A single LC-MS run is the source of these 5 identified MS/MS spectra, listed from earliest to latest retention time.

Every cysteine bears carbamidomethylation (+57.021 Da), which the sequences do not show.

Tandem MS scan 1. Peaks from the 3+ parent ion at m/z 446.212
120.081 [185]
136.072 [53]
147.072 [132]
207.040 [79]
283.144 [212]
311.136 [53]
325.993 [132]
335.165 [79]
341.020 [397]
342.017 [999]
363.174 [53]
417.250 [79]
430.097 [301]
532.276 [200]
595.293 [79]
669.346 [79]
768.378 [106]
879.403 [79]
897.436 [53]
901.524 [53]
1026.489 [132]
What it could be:
- FYEEVHDLER | 0.90
Mods: none; Calculated mass: 1335.6095 Da; Residues the ladder does not order: F1-Y2, E4-V5, L8-R10
Explained peaks: 417.25 y3 | 532.28 y4 | 335.17 y5²⁺ | 897.44 y7 | 1026.49 y8 | 311.14 b2 | 283.14 a2 | 120.08 immonium F

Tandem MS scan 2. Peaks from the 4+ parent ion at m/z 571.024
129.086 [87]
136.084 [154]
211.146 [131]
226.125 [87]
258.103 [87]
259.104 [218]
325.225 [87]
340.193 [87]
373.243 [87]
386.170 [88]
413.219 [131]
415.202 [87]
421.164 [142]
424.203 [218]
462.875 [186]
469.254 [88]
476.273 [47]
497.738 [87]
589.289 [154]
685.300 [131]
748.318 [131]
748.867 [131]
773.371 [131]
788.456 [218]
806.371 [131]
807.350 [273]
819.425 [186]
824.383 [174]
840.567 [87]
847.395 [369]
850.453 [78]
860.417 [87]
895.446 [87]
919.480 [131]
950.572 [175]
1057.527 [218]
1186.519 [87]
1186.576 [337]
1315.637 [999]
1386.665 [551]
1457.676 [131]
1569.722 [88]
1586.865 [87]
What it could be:
- HRDHAMVPLEEAAQEYQEK | 0.90
Mods: none; Calculated mass: 2280.0593 Da; Residues the ladder does not order: H1-M6, P8-L9, Q14-K19
Explained peaks: 824.38 y6 | 748.32 b6 | 847.40 b7 | 424.20 b7²⁺ | 1057.53 b9 | 1186.58 b10 | 1315.64 b11 | 1386.67 b12 | 1457.68 b13 | 806.37 y6-H2O | 807.35 y6-NH3 | 415.20 b7-H2O²⁺ | 211.15 internal-PL

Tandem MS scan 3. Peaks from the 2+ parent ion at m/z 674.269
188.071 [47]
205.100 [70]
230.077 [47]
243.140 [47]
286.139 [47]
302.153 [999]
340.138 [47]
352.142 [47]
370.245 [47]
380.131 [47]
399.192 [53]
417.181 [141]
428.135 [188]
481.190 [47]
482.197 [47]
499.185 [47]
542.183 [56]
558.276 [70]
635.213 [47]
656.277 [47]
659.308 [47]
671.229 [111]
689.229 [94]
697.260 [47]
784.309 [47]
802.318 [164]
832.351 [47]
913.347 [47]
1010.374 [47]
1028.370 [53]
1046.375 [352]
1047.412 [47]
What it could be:
- ESDGGAGDLEDPW | 0.90
Mods: none; Calculated mass: 1346.5263 Da; Residues the ladder does not order: E1-D8
Explained peaks: 205.10 y1 | 302.15 y2 | 417.18 y3 | 659.31 y5 | 689.23 b8 | 802.32 b9 | 1046.38 b11 | 428.14 b5-H2O | 499.19 b6-H2O | 671.23 b8-H2O | 784.31 b9-H2O | 913.35 b10-H2O | 1028.37 b11-H2O | 230.08 internal-DGG

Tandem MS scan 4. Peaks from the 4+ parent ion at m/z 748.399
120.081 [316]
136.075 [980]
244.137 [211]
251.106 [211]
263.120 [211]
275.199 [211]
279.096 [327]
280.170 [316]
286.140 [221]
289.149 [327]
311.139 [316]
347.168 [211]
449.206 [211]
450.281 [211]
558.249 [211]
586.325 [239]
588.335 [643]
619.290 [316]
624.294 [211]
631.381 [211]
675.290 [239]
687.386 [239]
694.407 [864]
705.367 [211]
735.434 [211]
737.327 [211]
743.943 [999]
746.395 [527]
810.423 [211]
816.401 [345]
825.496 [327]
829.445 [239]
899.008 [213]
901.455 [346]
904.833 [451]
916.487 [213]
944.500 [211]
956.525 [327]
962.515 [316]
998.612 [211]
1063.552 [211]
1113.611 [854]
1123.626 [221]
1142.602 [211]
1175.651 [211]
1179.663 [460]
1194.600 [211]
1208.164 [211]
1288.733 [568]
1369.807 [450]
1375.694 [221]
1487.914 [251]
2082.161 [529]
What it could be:
- YDPSIGIYGLDFYVVLGRPGFSIADKK | 0.90
Mods: none; Calculated mass: 2989.5589 Da; Residues the ladder does not order: Y1-D2, P3-I5, I7-Y8, G9-L10, F12-Y13, G17-R18, G20-K27
Explained peaks: 962.52 y9 | 1175.65 y11 | 588.34 y11²⁺ | 1288.73 y12 | 694.41 y13²⁺ | 743.94 y14²⁺ | 899.01 y16²⁺ | 956.53 y17²⁺ | 2082.16 y19 | 1179.66 y21²⁺ | 1208.16 y22²⁺ | 904.83 y25³⁺ | 279.10 b2 | 1063.55 b19²⁺ | 1369.81 y13-H2O | 735.43 y14-NH3²⁺ | 558.25 b5-H2O | 251.11 a2 | 286.14 internal-GLD | 311.14 internal-FY | 449.21 internal-YGLD | 120.08 immonium F | 136.08 immonium Y

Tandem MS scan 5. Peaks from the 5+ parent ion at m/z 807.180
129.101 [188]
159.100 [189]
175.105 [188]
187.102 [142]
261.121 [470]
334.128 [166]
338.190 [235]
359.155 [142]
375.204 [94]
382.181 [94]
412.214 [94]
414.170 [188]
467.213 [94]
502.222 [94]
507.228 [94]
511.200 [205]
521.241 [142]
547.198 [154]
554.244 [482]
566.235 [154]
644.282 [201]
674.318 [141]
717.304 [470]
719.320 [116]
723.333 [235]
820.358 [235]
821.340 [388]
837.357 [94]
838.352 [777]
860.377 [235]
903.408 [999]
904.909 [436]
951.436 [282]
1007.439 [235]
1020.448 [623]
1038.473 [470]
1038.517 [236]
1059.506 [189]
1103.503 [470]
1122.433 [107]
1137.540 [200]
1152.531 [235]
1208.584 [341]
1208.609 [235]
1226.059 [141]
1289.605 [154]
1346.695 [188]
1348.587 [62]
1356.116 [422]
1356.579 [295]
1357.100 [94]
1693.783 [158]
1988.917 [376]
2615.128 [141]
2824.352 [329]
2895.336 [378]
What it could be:
- KYSNEDTLSVALPYFWEHFDKDGWSLWYSEYR | 0.90
Mods: none; Calculated mass: 4030.8479 Da; Residues the ladder does not order: K1-T7, P13-Y14, W16-E17, H18-G23, S25-L26, W27-E30, Y31-R32
Explained peaks: 338.19 y2 | 903.41 y6 | 1103.50 y8 | 1289.61 y9 | 1988.92 y15 | 1152.53 y17²⁺ | 1226.06 y18²⁺ | 1356.12 y20²⁺ | 2824.35 y21 | 2895.34 y22 | 838.35 b7 | 951.44 b8 | 1038.47 b9 | 1137.54 b10 | 1208.58 b11 | 820.36 b7-H2O | 821.34 b7-NH3 | 467.21 b8-H2O²⁺ | 1020.45 b9-H2O | 359.16 internal-DKD | 860.38 internal-PYFWEH

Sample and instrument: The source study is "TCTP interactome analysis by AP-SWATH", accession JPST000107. Biological source: Homo sapiens. Sample conditions: extract: anti-FLAG immunoprecipitation. Proteins were cut into peptides with trypsin. Instrument of acquisition: TripleTOF 5600.